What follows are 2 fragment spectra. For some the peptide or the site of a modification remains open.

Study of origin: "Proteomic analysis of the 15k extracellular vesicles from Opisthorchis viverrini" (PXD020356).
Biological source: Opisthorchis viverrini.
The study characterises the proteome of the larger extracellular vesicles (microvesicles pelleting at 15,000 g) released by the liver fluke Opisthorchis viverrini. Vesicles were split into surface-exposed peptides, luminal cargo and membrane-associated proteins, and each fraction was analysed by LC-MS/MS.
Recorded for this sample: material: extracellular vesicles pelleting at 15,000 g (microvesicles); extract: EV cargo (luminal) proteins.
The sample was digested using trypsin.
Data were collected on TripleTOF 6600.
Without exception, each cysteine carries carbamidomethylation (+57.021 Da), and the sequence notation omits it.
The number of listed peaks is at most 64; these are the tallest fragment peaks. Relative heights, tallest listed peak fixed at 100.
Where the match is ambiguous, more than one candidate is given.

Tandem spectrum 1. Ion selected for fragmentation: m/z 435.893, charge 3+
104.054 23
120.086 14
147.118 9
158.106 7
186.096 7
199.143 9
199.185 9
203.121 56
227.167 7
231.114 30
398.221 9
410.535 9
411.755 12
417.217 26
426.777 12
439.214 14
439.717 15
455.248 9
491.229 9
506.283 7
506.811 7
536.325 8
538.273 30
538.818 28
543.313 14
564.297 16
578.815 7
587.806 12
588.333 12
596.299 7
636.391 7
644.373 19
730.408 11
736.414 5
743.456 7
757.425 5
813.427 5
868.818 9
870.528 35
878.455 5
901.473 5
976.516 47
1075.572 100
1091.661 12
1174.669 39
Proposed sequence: MVVVM[Oxidation]GHTFIR, 60%
Peak assignments:
* 104.054 = immonium M
* 203.121 = a2
* 231.114 = b2
* 439.214 = y7 2+
* 439.717 = y7 2+ iso1
* 536.325 = y4
* 578.815 = y10-H2O 2+
* 730.408 = y6
* 976.516 = y8
* 1075.572 = y9
* 1174.669 = y10

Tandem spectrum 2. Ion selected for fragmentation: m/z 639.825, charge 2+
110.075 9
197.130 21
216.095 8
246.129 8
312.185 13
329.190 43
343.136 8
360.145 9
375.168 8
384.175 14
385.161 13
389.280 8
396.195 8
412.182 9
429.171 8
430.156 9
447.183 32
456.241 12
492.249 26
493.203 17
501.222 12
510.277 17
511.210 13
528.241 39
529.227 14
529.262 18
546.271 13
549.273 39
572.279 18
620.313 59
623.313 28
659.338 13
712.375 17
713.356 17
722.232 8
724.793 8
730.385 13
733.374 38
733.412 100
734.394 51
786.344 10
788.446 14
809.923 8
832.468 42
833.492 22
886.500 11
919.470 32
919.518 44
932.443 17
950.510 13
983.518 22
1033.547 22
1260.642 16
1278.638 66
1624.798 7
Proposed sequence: SGTNSVLAGYPGR, 99%
Peak assignments:
* 329.190 = y3
* 360.145 = b4
* 375.168 = internal-GYPG
* 429.171 = b5-H2O
* 430.156 = b5-NH3
* 447.183 = b5
* 492.249 = y4
* 528.241 = b6-H2O
* 529.227 = b6-NH3
* 549.273 = y5
* 620.313 = y6
* 659.338 = b7
* 712.375 = b8-H2O
* 713.356 = b8-NH3
* 730.385 = b8
* 733.412 = y7
* 832.468 = y8
* 919.518 = y9
* 932.443 = b10-H2O
* 1033.547 = y10
* 1278.638 = parent